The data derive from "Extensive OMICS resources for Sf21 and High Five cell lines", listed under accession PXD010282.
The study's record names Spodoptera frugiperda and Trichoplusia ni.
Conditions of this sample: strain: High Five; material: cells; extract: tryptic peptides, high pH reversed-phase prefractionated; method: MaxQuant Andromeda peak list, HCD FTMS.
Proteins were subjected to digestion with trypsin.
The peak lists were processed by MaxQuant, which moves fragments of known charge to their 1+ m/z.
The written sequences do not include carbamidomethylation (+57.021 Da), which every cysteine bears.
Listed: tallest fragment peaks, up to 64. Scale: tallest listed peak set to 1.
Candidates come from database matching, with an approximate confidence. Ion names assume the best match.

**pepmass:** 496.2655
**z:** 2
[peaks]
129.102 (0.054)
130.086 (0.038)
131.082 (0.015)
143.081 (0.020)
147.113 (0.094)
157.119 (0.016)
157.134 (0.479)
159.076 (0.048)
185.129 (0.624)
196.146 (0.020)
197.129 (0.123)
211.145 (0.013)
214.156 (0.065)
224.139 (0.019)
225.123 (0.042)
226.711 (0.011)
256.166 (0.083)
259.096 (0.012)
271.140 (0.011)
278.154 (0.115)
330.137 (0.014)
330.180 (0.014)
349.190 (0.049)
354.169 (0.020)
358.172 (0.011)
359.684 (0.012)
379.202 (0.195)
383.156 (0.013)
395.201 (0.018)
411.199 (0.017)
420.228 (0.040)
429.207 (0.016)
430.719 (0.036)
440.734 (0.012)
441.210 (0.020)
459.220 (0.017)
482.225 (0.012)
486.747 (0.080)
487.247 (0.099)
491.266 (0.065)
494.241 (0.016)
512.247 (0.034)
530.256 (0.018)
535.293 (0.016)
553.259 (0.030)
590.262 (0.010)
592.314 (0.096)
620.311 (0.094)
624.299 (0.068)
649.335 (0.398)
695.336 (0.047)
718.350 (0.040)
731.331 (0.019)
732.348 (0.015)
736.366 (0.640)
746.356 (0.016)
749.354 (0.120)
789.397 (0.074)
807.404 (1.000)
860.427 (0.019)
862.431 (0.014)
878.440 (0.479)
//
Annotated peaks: 807.40 = y9, 736.37 = y8, 185.13 = b2, 878.44 = y10, 157.13 = a2, 649.34 = y7, 379.20 = y3, 278.15 = y2, 592.31 = y6, 147.11 = y1, 256.17 = b3, 789.40 = y9-H2O, 129.10 = y1-H2O, 159.08 = AS internal, 718.35 = y8-H2O, 130.09 = y1-NH3, 430.72 = y10-H2O 2+, 143.08 = AA internal, 860.43 = y10-H2O, 395.20 = y9-H2O 2+, 535.29 = y5, 131.08 = AS-CO internal, 359.68 = y8-H2O 2+, 271.14 = GGGV internal
Top hit: LAASGGGVTMK (99%)
Chemical formula: C41H74N12O14S | Theoretical neutral mass: 990.5168 Da | Precursor mass error: -0.4 ppm | Matched intensity: 78% | Bond coverage: 9 of 10 | Protein match: Coatomer subunit gamma (LOC113502389, A0A7E5WGA9) | Position in protein: 834-844 | Protein's organism: Trichoplusia ni | Precursor neutral mass: 990.516 Da | Order not fixed by the main ion series: G7-V8